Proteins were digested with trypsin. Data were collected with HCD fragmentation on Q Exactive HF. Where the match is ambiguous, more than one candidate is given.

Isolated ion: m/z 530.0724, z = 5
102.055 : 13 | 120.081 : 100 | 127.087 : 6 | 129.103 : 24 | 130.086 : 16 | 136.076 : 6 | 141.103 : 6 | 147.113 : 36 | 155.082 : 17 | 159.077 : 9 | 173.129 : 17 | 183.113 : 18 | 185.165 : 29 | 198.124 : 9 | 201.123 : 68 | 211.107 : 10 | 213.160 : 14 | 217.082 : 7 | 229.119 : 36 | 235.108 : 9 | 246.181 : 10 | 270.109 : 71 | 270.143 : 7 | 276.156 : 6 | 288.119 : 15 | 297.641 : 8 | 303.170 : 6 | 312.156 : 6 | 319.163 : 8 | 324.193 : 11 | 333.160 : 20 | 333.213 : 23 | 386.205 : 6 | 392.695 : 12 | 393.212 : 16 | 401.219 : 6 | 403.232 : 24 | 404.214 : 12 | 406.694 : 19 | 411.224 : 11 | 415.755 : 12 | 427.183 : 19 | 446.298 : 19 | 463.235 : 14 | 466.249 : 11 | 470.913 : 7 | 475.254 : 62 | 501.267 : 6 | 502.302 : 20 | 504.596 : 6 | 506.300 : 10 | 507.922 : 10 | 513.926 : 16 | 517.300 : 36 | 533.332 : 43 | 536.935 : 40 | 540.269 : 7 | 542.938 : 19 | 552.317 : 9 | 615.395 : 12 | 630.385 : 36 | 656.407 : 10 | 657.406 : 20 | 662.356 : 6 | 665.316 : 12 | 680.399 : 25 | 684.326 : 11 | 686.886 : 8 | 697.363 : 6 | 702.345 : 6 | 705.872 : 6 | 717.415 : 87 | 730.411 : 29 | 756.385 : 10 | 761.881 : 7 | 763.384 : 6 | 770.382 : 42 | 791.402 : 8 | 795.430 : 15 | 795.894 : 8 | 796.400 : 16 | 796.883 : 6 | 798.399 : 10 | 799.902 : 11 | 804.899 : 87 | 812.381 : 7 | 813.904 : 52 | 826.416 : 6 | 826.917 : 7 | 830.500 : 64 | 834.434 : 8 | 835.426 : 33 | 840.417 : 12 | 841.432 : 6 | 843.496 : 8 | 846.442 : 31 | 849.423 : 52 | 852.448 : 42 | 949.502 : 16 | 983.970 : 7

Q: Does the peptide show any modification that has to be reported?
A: Modifications to report: none.

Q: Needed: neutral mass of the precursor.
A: 2645.326 Da, from (m/z − 1.00728) × 5.

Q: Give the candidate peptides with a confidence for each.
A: QRHDGAFLIRESESAPGDFSLSVK (firm)

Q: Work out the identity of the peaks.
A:
120.081 → immonium F
804.899 → y15++
270.109 → internal-PGD
201.123 → internal-SL
475.254 → y9++
813.904 → b14++
849.423 → b15++
533.332 → y5
770.382 → b13++
852.448 → y8
536.935 → y15+++
147.113 → y1
835.426 → y8-NH3
680.399 → y6
129.103 → y1-H2O
333.213 → y3
333.160 → b6++
406.694 → b7++
446.298 → y4
542.938 → b14+++
183.113 → internal-SL-H2O
173.129 → internal-SL-CO
155.082 → internal-PG
949.502 → y9
513.926 → b13+++
130.086 → y1-NH3
795.430 → y7
288.119 → internal-ESA
463.235 → b8++
102.055 → immonium E
665.316 → b6
840.417 → b15-H2O++
404.214 → b3-H2O
466.249 → y9-H2O++
246.181 → y2
159.077 → internal-SA
235.108 → internal-FS
834.434 → y8-H2O
297.641 → b5++
795.894 → y15-H2O++
470.913 → b12+++
983.970 → b18++
812.381 → b7
761.881 → b13-NH3++
217.082 → internal-ES
127.087 → internal-PG-CO
705.872 → b12++
662.356 → b11++

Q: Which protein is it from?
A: Growth factor receptor-bound protein 2 (Grb2, Q60631), residues 77 to 100.

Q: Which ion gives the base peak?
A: m/z 120.081 corresponds to immonium F, i.e. the immonium ion of phenylalanine.

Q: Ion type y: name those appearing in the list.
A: y1, y2, y3, y4, y5, y6, y7, y8, y9 and y15.